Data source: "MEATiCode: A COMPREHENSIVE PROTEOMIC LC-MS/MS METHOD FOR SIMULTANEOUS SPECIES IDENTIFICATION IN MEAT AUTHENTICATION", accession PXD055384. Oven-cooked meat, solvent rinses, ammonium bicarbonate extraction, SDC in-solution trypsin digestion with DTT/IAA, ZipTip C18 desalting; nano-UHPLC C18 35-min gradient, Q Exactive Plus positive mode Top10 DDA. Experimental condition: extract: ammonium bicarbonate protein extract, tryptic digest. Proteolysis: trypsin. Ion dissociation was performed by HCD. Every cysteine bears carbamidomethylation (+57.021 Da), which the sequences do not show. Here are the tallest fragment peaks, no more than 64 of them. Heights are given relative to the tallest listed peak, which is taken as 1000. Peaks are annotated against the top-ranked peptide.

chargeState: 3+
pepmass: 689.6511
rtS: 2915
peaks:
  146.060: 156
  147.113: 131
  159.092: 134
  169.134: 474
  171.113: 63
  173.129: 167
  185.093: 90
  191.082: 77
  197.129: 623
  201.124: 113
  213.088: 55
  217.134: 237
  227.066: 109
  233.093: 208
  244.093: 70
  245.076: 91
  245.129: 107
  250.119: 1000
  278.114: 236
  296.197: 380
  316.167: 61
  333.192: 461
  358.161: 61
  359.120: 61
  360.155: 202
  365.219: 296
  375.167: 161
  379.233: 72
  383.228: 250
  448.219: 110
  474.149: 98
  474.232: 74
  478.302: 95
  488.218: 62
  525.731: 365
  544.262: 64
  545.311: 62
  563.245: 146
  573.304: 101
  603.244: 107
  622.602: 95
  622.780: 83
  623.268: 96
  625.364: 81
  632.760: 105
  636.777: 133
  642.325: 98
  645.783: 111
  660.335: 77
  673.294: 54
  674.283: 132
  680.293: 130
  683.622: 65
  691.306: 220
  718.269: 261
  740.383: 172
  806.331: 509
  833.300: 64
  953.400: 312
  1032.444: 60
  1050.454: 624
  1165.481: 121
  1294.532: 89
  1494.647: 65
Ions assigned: 147.113 is y1 +K | 333.192 is y2 +W | 448.219 is y3 +D | 563.245 is y4 +D | 691.306 is y5 +Q | 806.331 is y6 +D | 953.400 is y7 +F | 1050.454 is y8 +P | 525.731 is y8^2 | 1165.481 is y9 +D | 1294.532 is y10 +E | 1494.647 is y12 +SI | 278.114 is b2 +NY | 375.167 is b3 +P | 474.232 is b4 +V | 573.304 is b5 +V | 660.335 is b6 +S | 316.167 is y2-NH3 | 673.294 is y5-H2O | 674.283 is y5-NH3 | 1032.444 is y8-H2O | 642.325 is b6-H2O | 250.119 is a2 | 545.311 is a5 | 169.134 is int. PV-CO | 173.129 is int. SI-CO | 185.093 is int. DP-CO | 197.129 is int. PV | 201.124 is int. SI | 213.088 is int. DP | 217.134 is int. PF-CO | 227.066 is int. ED-H2O | 244.093 is int. DQ | 245.076 is int. ED | 245.129 is int. PF | 296.197 is int. PVV | 358.161 is int. IED | 359.120 is int. DQD | 360.155 is int. DPF | 383.228 is int. PVVS | 474.149 is int. DQDD | 488.218 is int. PFDQ | 603.244 is int. PFDQD | 718.269 is int. PFDQDD | 159.092 is imm W
ID: NYPVVSIEDPFDQDDWK (prob. 0.99)
PTMs: none
Formula: C94H131N21O32
Mass error: +2.2 ppm
Intensity explained: 81%
Bond coverage: 15 of 16
Residues the ladder does not order: N1-Y2